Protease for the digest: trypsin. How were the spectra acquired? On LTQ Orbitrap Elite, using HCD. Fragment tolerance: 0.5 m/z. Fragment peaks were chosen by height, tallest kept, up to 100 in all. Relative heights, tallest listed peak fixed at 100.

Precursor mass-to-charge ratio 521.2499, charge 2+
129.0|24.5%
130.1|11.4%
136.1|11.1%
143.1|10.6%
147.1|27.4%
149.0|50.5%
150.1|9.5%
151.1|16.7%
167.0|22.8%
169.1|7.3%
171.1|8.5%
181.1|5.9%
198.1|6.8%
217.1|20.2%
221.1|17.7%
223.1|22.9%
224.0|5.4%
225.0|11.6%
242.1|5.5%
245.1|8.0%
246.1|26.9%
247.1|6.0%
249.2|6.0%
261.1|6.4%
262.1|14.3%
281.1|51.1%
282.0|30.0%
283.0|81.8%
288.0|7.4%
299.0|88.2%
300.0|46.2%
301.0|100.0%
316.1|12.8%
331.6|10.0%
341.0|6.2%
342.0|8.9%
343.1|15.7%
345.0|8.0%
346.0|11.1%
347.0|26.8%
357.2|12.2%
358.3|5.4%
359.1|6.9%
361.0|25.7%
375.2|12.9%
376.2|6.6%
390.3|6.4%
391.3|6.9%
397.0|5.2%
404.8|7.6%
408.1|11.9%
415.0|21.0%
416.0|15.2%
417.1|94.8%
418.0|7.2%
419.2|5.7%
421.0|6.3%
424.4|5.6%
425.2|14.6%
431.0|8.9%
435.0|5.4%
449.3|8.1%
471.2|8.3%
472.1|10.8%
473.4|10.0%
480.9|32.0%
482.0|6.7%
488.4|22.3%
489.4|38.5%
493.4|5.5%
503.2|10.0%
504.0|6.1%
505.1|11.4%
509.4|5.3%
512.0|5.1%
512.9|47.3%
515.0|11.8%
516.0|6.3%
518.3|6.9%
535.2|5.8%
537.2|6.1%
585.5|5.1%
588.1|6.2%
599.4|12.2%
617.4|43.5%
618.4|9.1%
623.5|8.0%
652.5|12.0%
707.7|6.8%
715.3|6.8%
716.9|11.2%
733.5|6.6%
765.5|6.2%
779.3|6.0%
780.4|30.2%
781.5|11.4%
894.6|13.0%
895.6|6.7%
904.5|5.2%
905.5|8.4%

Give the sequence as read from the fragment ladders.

Taking the precursor at m/z 521.2499 with its charge of 2+, we get a neutral mass of 1040.485 Da.

From a start of water plus a proton (19.018), the y ions read from the C-terminal end:
y1 147.1: +128.1 = K/Q
y2 246.1: +99.0 = V
y3 375.2: +129.1 = E
y4 488.4: +113.2 = L/I
y5 617.4: +129.0 = E
y6 780.4: +163.0 = Y
y7 894.6: +114.2 = N
Mass difference, last y ion to MH+: 146.9 = tentatively F, or M(+15.99)

Beginning at a proton (1.007), read the b ions from the N-terminus:
b2 262.1: +261.1 = a gap that could be F + N, or M(+15.99) + N
b3 425.2: +163.1 = Y

Putting the steps together: [gap 146.9]NYELEV(K/Q). This is not a full sequence. Mass does not tell L from I, so L stands for either.

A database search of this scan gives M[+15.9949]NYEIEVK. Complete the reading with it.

- M[+15.9949]: calculated 147.035, observed 146.9
Its calculated mass is 1040.485 Da, and the precursor gives 1040.485.

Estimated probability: 0.99
Peaks accounted for: 129.0 y1-H2O, 136.1 Imm-Y, 147.1 y1, 245.1 b2-NH3, 246.1 y2, 262.1 b2, 357.2 y3-H2O, 375.2 y3, 408.1 b3-NH3, 425.2 b3, 488.4 y4, 537.2 b4-NH3, 617.4 y5, 618.4 y5 M+1, 779.3 b6-NH3, 780.4 y6, 781.5 y6 M+1, 894.6 y7